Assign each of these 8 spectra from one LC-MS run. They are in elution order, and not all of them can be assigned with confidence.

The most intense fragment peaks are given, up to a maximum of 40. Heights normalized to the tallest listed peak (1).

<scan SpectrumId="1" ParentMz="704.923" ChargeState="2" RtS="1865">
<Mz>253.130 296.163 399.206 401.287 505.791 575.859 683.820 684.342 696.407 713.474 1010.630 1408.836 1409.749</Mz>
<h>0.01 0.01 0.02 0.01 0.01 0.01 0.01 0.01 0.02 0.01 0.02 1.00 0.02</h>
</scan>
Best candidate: NQRPVTAQILLR
Certainty: 90%
Labelled peaks: 399.206 (b3), 401.287 (y3), 696.407 (prec-NH3²⁺), 713.474 (y6), 1010.630 (y9), 1408.836 (prec)

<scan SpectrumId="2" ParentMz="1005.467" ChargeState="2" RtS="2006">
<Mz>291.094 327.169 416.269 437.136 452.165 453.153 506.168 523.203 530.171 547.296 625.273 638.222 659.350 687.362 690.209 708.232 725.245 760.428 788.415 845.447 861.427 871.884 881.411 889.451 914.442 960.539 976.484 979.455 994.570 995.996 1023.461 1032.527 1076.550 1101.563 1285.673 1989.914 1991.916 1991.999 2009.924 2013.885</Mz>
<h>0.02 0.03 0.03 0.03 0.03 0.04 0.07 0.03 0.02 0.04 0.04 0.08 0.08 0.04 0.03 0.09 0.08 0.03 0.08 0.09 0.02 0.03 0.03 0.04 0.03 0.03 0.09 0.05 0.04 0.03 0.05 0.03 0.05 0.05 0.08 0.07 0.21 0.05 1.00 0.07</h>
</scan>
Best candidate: QC[Carbamidomethyl]YADSPETLSVQDGALR
Certainty: 90%
Labelled peaks: 416.269 (y4), 452.165 (b3), 506.168 (b4-NH3), 523.203 (b4), 638.222 (b5), 659.350 (y6), 708.232 (b6-NH3), 725.245 (b6), 845.447 (y8), 861.427 (y16²⁺), 1285.673 (y12), 2009.924 (prec)

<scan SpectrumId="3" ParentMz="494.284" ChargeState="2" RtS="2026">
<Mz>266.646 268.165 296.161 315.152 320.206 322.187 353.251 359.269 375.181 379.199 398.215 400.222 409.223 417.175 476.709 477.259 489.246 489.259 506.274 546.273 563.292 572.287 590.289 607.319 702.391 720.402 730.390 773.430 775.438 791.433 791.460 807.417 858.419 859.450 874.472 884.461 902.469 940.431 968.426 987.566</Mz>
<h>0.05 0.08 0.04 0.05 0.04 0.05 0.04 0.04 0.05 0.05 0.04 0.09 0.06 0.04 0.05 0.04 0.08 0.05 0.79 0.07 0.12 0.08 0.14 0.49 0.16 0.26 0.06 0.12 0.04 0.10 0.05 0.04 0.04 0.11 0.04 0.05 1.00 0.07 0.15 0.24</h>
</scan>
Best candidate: IPGLTM[Oxidation]IAR
Certainty: 40%
Other possibilities: IPLGTM[Oxidation]IAR [35%]
Labelled peaks for the first candidate: 268.165 (b3), 489.246 (y4-NH3), 506.274 (y4), 590.289 (y5-NH3), 607.319 (y5), 702.391 (y6-H2O), 720.402 (y6), 874.472 (y8), 987.566 (prec)

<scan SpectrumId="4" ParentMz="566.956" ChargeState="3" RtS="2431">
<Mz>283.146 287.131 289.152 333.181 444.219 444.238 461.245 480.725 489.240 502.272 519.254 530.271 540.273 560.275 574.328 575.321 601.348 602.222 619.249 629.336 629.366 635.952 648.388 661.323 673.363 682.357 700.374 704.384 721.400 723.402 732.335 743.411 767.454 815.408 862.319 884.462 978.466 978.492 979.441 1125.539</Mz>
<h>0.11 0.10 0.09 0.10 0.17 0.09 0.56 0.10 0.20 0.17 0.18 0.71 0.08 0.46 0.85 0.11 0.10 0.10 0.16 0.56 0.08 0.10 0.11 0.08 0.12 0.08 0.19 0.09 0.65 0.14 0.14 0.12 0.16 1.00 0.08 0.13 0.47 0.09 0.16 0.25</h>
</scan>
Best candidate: RFPEVADYFLQSAR
Certainty: 99%
Labelled peaks: 444.219 (y4-NH3), 461.245 (y4), 480.725 (b8-H2O²⁺), 530.271 (b4), 574.328 (y5), 601.348 (a5), 629.336 (b5), 682.357 (b6-H2O), 700.374 (b6), 721.400 (y6), 815.408 (b7), 884.462 (y7), 978.466 (b8), 1125.539 (b9)

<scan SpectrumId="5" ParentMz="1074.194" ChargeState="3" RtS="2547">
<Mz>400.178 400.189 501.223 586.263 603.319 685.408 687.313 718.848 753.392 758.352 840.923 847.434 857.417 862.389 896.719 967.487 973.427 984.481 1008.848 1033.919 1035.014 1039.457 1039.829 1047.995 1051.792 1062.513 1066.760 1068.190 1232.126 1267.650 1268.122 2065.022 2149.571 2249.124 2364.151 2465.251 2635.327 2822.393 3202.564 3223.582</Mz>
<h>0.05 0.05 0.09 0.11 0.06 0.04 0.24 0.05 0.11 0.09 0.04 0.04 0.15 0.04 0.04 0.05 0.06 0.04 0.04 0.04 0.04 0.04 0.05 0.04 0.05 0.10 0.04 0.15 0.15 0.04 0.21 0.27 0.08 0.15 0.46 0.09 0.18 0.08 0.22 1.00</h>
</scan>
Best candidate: AQAEWTAVDLAMNAGSVASSPVGGHEPVEALR
Certainty: 90%
Labelled peaks: 400.178 (b4), 586.263 (b5), 687.313 (b6), 753.392 (y15²⁺), 758.352 (b7), 857.417 (b8), 967.487 (y20²⁺), 1068.190 (prec-H2O³⁺), 1232.126 (y25²⁺), 1267.650 (y26²⁺), 2065.022 (y21), 2249.124 (y23), 2364.151 (y24), 2635.327 (y27)

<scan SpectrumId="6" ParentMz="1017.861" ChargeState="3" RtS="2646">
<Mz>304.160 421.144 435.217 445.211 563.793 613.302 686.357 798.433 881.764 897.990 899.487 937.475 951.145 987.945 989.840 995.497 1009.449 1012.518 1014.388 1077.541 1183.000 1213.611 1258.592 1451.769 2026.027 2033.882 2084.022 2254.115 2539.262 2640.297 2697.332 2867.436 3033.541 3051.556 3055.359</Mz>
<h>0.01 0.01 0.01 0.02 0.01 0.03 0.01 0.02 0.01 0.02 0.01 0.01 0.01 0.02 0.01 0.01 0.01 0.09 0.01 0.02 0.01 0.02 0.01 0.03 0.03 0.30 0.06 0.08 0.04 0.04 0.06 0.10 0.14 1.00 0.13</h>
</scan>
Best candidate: ALGLGTDGLTDQDIAQIKDTAEVITHAER
Certainty: 90%
Labelled peaks: 304.160 (y2), 563.793 (y10²⁺), 613.302 (y5), 798.433 (b9), 897.990 (y16²⁺), 899.487 (b10), 937.475 (y8-NH3), 2254.115 (y20), 2539.262 (y23), 2640.297 (y24), 2697.332 (y25), 2867.436 (y27), 3051.556 (prec)

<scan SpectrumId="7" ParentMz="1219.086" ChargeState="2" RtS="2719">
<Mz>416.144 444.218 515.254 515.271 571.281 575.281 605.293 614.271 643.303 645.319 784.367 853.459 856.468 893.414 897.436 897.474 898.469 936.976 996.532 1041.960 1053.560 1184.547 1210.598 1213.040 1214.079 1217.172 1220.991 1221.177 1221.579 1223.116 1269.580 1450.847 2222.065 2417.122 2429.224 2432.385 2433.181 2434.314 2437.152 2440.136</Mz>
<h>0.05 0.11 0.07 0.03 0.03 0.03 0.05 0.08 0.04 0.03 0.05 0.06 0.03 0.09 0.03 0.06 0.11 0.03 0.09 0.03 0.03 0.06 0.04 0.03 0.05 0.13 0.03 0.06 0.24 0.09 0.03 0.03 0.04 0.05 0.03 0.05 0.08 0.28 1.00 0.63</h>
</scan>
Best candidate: DGENVVGLIVGDGTFASYQAPDGR
Certainty: 90%
Labelled peaks: 416.144 (b4), 444.218 (y4), 515.254 (y5), 614.271 (b6), 643.303 (y6), 893.414 (y8), 897.474 (b9), 996.532 (b10), 1053.560 (b11), 1269.580 (y12), 2437.152 (prec)

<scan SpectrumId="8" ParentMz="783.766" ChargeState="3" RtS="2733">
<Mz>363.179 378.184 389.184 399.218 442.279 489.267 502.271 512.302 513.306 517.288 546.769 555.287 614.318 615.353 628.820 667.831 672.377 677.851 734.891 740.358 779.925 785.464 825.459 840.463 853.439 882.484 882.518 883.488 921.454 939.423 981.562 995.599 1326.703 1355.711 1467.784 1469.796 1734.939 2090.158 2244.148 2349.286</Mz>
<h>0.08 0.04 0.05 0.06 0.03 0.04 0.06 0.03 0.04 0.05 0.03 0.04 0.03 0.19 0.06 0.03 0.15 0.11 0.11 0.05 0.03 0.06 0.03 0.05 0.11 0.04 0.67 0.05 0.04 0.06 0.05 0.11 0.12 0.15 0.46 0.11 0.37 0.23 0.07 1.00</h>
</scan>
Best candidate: MKELIPQHMFVIPIQAAIGGR
Certainty: 99%
Labelled peaks: 363.179 (internal PQH), 378.184 (internal MFV), 389.184 (b3), 489.267 (b8²⁺), 502.271 (b4), 615.353 (b5), 672.377 (y7), 677.851 (b11²⁺), 740.358 (internal PQHMFV), 785.464 (y8), 840.463 (b7), 882.518 (y9), 995.599 (y10), 1467.784 (b12), 1734.939 (y16), 2090.158 (y19), 2349.286 (prec)

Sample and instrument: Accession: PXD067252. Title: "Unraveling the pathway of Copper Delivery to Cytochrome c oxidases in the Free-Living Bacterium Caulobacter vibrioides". Sample source (organism): Caulobacter vibrioides NA1000. Sample conditions: strain: NA1000; material: whole cells. Protease for the digest: trypsin. Mass spectrometer: timsTOF Pro.